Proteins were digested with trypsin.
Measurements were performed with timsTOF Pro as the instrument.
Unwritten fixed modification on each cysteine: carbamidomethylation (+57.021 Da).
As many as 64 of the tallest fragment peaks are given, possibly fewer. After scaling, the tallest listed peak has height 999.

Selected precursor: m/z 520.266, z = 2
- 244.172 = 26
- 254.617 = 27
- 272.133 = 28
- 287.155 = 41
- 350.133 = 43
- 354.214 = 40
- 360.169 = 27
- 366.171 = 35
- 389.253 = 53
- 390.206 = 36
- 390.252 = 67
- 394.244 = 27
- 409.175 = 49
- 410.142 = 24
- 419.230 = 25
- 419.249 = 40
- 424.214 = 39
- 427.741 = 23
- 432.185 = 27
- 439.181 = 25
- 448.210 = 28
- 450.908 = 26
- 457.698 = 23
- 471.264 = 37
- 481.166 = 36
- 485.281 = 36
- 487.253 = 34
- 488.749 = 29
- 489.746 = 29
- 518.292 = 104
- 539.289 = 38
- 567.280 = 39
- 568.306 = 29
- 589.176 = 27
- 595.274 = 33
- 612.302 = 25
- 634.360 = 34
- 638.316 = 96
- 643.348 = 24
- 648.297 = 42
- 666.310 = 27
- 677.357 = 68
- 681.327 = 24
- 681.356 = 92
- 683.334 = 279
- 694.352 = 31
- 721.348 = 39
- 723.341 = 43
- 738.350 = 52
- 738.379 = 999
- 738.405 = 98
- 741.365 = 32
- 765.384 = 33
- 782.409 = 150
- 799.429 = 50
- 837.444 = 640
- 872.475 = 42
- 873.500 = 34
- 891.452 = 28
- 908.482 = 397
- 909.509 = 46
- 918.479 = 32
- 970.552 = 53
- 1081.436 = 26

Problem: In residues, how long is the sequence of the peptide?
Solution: 9 residues in total.

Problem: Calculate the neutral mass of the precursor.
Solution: Result 1038.517 Da; calc: (m/z − 1.00728) × 2.

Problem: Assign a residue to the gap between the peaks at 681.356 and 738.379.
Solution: The spacing comes out at 57.023. That corresponds to glycine (G), residue mass 57.021.

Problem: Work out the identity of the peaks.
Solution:
350.133 int GYE
389.253 y3
419.230 y7++
518.292 y4
681.356 y5
721.348 y6-NH3
738.379 y6
837.444 y7
891.452 y8-NH3
908.482 y8

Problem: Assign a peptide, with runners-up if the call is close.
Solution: MAVGYELTR (confidence 99%)

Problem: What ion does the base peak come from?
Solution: You are looking at y6 at m/z 738.379, which corresponds to the last 6 residues (GYELTR), charge 1+.

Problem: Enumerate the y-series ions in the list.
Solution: y3, y4, y5, y6, y7 and y8.